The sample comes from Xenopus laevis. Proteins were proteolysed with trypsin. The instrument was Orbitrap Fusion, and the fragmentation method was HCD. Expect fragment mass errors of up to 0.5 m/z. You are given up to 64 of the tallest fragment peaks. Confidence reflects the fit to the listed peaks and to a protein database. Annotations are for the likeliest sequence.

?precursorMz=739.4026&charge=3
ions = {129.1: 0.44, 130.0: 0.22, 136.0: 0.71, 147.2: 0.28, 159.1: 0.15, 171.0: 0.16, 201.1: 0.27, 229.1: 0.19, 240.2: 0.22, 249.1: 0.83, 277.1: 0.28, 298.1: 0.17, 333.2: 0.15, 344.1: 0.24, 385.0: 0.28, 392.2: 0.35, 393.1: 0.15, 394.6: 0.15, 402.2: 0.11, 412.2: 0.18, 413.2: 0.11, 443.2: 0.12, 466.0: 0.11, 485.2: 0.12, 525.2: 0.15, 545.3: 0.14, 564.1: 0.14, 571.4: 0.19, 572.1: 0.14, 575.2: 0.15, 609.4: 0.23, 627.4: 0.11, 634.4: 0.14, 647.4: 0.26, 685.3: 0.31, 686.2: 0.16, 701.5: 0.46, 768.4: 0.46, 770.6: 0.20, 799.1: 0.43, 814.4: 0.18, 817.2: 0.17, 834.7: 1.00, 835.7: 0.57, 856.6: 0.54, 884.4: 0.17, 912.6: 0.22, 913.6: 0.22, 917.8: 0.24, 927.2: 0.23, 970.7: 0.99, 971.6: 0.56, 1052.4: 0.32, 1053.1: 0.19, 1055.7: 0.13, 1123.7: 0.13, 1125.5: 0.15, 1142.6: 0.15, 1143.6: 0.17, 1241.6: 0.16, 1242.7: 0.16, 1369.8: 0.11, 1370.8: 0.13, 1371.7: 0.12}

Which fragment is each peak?
129.1 [y1-H2O] | 136.0 [Imm-Y] | 147.2 [y1] | 249.1 [a2] | 277.1 [b2] | 333.2 [y3] | 392.2 [b3] | 545.3 [y5] | 572.1 [y10^2+] | 609.4 [y16^3+] | 685.3 [y12^2+] | 701.5 [y6] | 799.1 [y14^2+] | 814.4 [y7] | 856.6 [y15^2+] | 970.7 [y17^2+] | 1052.4 [y18^2+] | 1142.6 [y10] | 1241.6 [y11] | 1369.8 [y12]

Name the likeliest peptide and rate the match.
LYDIDVQKVNTLIRPDGEK, secure